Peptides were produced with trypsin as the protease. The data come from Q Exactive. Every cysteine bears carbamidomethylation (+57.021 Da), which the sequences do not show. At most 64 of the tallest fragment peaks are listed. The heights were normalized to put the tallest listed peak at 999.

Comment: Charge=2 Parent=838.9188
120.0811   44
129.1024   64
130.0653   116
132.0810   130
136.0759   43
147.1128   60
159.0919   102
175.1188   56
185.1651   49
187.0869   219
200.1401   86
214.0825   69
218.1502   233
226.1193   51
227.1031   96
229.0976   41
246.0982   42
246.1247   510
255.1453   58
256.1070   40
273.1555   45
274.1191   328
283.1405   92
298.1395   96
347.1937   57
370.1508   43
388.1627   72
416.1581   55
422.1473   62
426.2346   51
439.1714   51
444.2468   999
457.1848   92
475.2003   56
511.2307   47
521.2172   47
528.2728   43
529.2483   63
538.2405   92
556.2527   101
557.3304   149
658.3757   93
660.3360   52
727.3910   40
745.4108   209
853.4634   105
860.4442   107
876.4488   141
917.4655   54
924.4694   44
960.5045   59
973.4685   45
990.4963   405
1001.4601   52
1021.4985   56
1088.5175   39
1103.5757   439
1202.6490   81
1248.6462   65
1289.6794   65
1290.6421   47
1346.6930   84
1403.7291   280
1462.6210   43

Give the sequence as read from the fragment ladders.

The precursor sits at m/z 838.9188 with charge 2+, so the neutral mass is 1675.823 Da.

y series | from C-terminus | start H2O + H+ (19.018):
y1 147.1128: +128.0950 = K
y2 218.1502: +71.0374 = A
y3 347.1937: +129.0435 = E
y4 444.2468: +97.0531 = P
y5 557.3304: +113.0836 = L/I
y6 658.3757: +101.0453 = T
y7 745.4108: +87.0351 = S
y8 876.4488: +131.0380 = M
y9 990.4963: +114.0475 = N
y10 1103.5757: +113.0794 = L/I
y11 1202.6490: +99.0733 = V
y12 1289.6794: +87.0304 = S
y13 1346.6930: +57.0136 = G
y14 1403.7291: +57.0361 = G
What remains between the final y ion and the whole peptide (MH+)? 273.10 = a mass that would fit C(+57.02) + L/I, or S + W

The b series is read from the N-terminus and starts from a proton (1.007):
b2 274.1191: +273.1118 = a mass that would fit C(+57.02) + L/I, or S + W
b ion 388.1627: +114.0436 = a mass that would fit N, or G + G

Together the steps give <273.1118>GGSVLNMSTLPEAK, with each open stretch written as its mass. Each L may be isoleucine.

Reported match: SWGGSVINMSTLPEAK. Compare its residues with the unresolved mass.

- SW: calculated 273.111, observed 273.1118
Its calculated mass is 1675.824 Da, and the precursor gives 1675.823.

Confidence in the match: secure
Assignments:
129.1024 y1-H2O
147.1128 y1
159.0919 W immonium
200.1401 y2-H2O
218.1502 y2
227.1031 PE internal
246.1247 a2
256.1070 b2-H2O
274.1191 b2
298.1395 PEA internal
347.1937 y3
370.1508 b4-H2O
388.1627 b4
426.2346 y4-H2O
444.2468 y4
457.1848 b5-H2O
556.2527 b6-H2O
557.3304 y5
658.3757 y6
745.4108 y7
876.4488 y8
973.4685 y9-NH3
990.4963 y9
1001.4601 b10-H2O
1103.5757 y10
1202.6490 y11
1289.6794 y12
1346.6930 y13
1403.7291 y14